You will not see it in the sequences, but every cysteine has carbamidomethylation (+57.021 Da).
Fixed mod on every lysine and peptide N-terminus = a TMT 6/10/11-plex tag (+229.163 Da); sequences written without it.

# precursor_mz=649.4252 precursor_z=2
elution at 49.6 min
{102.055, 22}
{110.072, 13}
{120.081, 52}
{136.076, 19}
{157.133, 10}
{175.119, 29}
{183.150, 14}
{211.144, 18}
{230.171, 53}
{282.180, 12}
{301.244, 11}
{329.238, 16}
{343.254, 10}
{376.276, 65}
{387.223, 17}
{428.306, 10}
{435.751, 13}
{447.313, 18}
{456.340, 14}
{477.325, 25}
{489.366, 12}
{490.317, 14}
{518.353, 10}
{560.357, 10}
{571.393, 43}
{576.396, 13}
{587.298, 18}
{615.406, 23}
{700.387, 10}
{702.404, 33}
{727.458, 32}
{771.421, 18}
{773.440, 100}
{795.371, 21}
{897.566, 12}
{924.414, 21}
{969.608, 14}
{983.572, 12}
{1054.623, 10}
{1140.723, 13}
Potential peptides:
1. VVIADLGLIR [99%]
Mods: only the fixed ones
Formula: C57[13C]4H109N14[15N]O15
Precursor mass error: +2.0 ppm
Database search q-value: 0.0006
Protein's organism: Rattus norvegicus
Neutral mass: 1296.836 Da
Termini: one end was not made by the enzyme
Order not fixed by the main ion series: I3-D5, L6-G7
Marked peaks:
* 175.119 = y1
* 230.171 = cleaved tag
* 301.244 = a1
* 329.238 = b1
* 428.306 = b2
* 571.393 = y5
* 727.458 = b5
* 897.566 = b7
* 969.608 = y9

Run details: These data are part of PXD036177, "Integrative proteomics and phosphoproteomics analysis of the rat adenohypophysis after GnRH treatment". Derived from Rattus norvegicus. For digestion, trypsin was used. Which instrument and fragmentation? Q Exactive HF and HCD.